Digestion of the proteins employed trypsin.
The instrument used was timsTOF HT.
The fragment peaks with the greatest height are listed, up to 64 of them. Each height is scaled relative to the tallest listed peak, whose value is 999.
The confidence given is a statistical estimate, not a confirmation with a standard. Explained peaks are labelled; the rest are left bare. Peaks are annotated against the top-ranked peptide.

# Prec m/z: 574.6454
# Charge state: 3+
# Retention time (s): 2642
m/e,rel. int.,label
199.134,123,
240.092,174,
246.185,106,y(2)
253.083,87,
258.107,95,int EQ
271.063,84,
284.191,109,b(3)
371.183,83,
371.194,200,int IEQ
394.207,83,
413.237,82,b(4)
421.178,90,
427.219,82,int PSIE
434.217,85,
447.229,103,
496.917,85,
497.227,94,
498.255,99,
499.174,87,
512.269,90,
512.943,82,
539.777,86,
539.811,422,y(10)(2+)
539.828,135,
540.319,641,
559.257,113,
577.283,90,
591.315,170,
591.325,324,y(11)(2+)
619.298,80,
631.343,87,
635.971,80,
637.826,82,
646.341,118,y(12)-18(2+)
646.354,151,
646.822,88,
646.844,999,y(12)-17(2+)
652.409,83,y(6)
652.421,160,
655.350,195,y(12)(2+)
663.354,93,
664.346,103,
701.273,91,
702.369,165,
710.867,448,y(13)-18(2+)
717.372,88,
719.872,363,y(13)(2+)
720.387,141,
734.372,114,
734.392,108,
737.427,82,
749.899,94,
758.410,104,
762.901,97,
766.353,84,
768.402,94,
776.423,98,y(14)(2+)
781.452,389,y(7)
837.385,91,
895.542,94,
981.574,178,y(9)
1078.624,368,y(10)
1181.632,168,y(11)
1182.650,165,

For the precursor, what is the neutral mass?
With 1.00728 as the proton mass, (m/z − 1.00728) × 3 = 1720.914 Da.

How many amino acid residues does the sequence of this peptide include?
16 residues in total.

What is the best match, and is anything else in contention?
GIIEQCPSIEHVAVVK
ID confidence: 99%
Close rivals: none

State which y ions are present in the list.
y2, y6, y7, y9, y10, y11, y12, y13 and y14.

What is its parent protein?
Acetate--CoA ligase (NEF87_005086, A0ABY6HZQ2), residues 209 to 224.

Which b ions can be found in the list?
b3 and b4.